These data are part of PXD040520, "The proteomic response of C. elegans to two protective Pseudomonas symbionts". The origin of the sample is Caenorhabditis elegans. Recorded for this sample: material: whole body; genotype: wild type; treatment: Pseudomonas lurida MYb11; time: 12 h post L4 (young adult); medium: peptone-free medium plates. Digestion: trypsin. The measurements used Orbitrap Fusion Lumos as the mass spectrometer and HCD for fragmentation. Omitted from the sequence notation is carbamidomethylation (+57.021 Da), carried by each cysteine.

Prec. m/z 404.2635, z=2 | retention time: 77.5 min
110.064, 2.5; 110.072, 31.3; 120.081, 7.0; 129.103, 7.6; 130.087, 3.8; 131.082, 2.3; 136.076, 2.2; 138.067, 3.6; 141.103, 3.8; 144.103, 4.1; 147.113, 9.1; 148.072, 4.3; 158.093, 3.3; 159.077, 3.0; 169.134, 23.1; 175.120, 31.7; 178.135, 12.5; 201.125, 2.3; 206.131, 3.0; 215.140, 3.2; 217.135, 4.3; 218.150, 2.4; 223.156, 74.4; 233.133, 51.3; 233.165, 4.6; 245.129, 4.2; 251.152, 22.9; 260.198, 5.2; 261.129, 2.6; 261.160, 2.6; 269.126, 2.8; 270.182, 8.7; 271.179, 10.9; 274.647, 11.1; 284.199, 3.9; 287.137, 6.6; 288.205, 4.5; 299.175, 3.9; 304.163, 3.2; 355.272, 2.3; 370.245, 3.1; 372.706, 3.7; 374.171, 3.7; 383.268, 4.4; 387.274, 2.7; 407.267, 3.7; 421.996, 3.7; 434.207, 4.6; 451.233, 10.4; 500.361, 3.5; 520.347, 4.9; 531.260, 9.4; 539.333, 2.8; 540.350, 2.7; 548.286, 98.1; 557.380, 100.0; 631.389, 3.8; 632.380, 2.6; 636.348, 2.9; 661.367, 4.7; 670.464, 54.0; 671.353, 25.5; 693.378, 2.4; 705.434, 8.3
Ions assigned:
175.120	y1 +R
288.205	y2 +L
387.274	y3 +V
500.361	y4 +L
557.380	y5 +G
670.464	y6 +I
251.152	b2 +HI
158.093	y1-NH3
271.179	y2-NH3
370.245	y3-NH3
540.350	y5-NH3
223.156	a2
270.182	internal GLV
284.199	internal IGL
383.268	internal IGLV
110.072	imm H
Assignment: HIGLVLR
Confidence: 0.99
Could also be: -
Formula: C37H66N12O8; Mass error: -0.3 ppm; Intensity explained: 48%; Backbone bonds with an ion: 6 of 6; Source protein: Probable glutamine--tRNA ligase (qars-1, O62431); Protein positions: 649-655; Organism: Caenorhabditis elegans; Observed mass: 806.512 Da